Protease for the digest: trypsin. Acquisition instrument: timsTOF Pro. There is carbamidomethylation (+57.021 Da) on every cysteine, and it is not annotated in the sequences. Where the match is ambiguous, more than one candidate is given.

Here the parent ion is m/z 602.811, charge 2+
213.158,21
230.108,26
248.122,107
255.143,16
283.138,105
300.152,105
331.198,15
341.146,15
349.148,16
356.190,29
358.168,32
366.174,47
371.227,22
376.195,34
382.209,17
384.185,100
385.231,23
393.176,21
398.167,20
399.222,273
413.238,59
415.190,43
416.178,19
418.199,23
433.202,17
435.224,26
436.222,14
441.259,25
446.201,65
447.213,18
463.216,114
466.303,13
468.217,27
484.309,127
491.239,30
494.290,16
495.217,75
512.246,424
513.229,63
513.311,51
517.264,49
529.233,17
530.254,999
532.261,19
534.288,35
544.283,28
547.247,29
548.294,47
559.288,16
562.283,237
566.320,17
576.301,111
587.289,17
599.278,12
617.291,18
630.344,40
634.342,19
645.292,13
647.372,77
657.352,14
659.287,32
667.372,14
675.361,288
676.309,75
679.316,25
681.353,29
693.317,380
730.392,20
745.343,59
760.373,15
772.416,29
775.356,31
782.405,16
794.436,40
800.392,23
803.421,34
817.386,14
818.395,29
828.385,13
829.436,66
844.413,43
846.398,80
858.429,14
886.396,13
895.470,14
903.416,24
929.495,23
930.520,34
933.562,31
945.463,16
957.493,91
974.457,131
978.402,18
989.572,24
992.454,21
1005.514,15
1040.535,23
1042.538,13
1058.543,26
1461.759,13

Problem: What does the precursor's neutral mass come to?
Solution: With 1.00728 as the proton mass, (m/z − 1.00728) × 2 = 1203.607 Da.

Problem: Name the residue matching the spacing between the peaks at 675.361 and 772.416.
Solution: Delta = 97.055; match: proline (P) (residue mass 97.053).

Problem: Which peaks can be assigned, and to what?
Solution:
* 213.158 = b2
* 230.108 = y2-H2O
* 248.122 = y2
* 283.138 = int PGQ
* 300.152 = int IAD
* 358.168 = y3-H2O
* 371.227 = a4
* 384.185 = int PGQT
* 399.222 = b4
* 413.238 = int IADI
* 415.190 = y4-H2O
* 416.178 = y4-NH3
* 433.202 = y4
* 446.201 = int YPGQ
* 463.216 = int ADIY
* 494.290 = b5-H2O
* 512.246 = y5-H2O
* 513.229 = y5-NH3
* 530.254 = y5
* 647.372 = a6
* 657.352 = b6-H2O
* 675.361 = b6
* 693.317 = y6
* 772.416 = b7
* 829.436 = b8
* 903.416 = y8-H2O
* 929.495 = a9
* 957.493 = b9
* 974.457 = y9-H2O
* 992.454 = y9
* 1040.535 = b10-H2O
* 1058.543 = b10

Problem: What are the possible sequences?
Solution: VIADIYPGQTQ (99%)

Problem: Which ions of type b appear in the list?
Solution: b2, b4, b6, b7, b8, b9 and b10.

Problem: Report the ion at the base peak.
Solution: Peak m/z 530.254 -> y5: the last 5 residues (PGQTQ), charge 1+.

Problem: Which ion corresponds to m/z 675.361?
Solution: The ion at m/z 675.361 is b6, corresponding to the first 6 residues (VIADIY), charge 1+.

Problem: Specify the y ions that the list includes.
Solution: y2, y4, y5, y6 and y9.